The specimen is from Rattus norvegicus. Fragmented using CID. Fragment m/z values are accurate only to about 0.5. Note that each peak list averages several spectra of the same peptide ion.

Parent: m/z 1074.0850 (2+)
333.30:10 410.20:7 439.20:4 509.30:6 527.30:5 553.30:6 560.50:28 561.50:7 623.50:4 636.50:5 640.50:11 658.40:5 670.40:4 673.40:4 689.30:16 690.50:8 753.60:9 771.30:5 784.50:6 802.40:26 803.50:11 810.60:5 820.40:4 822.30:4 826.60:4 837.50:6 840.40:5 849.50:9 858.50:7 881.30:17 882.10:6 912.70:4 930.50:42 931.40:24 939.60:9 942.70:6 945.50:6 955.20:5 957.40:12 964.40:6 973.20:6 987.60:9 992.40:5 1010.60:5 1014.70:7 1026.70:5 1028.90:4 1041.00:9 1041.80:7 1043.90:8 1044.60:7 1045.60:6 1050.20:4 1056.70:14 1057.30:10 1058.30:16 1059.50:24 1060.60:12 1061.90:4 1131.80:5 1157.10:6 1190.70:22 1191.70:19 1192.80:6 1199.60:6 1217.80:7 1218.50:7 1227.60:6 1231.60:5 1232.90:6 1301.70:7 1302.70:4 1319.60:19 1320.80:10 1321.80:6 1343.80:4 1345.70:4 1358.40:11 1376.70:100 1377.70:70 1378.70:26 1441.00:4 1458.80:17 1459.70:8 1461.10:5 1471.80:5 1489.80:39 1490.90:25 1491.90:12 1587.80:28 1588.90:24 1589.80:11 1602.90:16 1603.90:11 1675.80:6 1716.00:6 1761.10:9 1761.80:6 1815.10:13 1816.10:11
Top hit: SSLVSALLGEMEKLEGAVSVK
Estimated confidence: 99%
Other possibilities: nothing close
PTMs: none
Calculated monoisotopic mass: 2146.1555 Da
Protein match: ATP-binding cassette sub-family C member 3 (Abcc3, O88563)
Annotated peaks: 1376.70 is y13; 1377.70 is y13 M+1; 930.50 is y9; 1489.80 is y14; 560.50 is y6; 1587.80 is b15; 802.40 is y8; 1490.90 is y14 M+1; 1588.90 is b15 M+1; 1059.50 is y10; 931.40 is y9 M+1; 1190.70 is y11; 1319.60 is y12; 1191.70 is y11 M+1; 1458.80 is b14; 881.30 is y17²⁺; 1602.90 is y15; 689.30 is y7; 1815.10 is b18; 1060.60 is y10 M+1; 957.40 is b10; 803.50 is y8 M+1; 640.50 is b7-H2O; 1603.90 is y15 M+1; 1816.10 is b18 M+1; 333.30 is y3; 939.60 is b10-H2O; 753.60 is b8-H2O; 1761.10 is y17; 1459.70 is b14 M+1; 1301.70 is y12-H2O; 561.50 is y6 M+1; 1716.00 is b17; 837.50 is y16²⁺; 1199.60 is b12-H2O; 784.50 is y8-H2O; 810.60 is b9-H2O; 527.30 is b6-H2O; 771.30 is b8; 658.40 is b7; 1471.80 is y14-H2O; 1345.70 is b13